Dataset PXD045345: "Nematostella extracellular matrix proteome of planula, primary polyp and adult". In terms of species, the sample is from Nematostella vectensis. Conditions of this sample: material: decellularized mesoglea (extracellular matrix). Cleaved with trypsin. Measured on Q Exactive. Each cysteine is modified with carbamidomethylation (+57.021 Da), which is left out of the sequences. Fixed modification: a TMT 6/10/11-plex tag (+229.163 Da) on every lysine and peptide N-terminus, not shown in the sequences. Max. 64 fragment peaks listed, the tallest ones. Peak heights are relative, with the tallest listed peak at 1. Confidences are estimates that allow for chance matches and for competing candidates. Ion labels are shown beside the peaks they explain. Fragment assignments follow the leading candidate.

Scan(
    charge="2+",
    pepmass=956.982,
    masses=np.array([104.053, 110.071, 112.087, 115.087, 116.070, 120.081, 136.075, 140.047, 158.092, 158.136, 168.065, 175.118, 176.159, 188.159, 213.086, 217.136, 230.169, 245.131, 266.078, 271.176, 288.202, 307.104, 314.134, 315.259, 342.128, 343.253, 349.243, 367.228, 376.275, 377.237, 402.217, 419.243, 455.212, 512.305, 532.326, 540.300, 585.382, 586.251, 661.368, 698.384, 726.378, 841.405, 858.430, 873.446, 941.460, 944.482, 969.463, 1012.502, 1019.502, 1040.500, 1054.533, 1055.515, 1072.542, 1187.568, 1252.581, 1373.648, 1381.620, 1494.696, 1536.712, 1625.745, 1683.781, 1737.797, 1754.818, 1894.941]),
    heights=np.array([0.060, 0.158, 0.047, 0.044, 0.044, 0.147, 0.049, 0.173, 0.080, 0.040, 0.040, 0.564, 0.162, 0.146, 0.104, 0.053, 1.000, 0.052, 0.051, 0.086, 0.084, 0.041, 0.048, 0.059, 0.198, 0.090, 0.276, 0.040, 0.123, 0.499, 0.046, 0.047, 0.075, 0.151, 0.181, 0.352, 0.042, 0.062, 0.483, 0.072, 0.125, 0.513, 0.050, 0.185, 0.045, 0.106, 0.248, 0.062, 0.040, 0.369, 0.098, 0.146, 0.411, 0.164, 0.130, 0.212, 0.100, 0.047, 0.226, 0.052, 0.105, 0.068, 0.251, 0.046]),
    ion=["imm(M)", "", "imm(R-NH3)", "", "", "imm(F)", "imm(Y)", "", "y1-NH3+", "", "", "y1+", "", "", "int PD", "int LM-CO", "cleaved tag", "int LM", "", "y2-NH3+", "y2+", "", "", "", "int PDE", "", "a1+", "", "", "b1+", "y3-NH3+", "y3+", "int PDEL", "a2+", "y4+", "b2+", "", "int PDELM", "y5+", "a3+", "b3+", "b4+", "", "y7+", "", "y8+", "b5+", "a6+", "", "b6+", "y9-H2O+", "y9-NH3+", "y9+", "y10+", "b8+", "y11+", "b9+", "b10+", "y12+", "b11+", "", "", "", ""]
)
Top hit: FYWDQAPDELMIR (confidence 0.99)
Theoretical neutral mass: 1911.9392 Da | Share of listed intensity explained: 81% | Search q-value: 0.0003 | Measured neutral mass: 1911.949 Da | Residues whose order the peaks leave open: P7-D8